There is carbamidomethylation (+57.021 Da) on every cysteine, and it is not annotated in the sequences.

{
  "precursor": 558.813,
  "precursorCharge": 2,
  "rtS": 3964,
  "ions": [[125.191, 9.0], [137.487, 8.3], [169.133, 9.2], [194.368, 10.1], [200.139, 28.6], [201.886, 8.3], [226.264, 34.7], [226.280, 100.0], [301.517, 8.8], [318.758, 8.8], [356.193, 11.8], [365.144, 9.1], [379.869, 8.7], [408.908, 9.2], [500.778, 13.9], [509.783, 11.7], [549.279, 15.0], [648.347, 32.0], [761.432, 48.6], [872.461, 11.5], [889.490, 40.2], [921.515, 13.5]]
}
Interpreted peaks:
a(2): 200.139
b(3): 356.193
y(4): 549.279
y(5): 648.347
y(6): 761.432
y(7)-NH3: 872.461
y(7): 889.490
Ranking:
#1 NLQIVCTLR: 0.99
Formula: C47H85N15O14S
Calculated monoisotopic mass: 1115.6121 Da
Share of listed intensity explained: 42%
Source protein: DNA-directed RNA polymerase subunit beta'' (rpoC2, Q7PCJ6)
Location: 1222-1230
Order not fixed by the main ion series: N1-L2, C6-R9

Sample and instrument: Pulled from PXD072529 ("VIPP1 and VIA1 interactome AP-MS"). Species in the dataset: Synechocystis sp. PCC 6803 and Chlamydomonas reinhardtii. The proteins underwent trypsin digestion. Tandem mass spectra were obtained by HCD.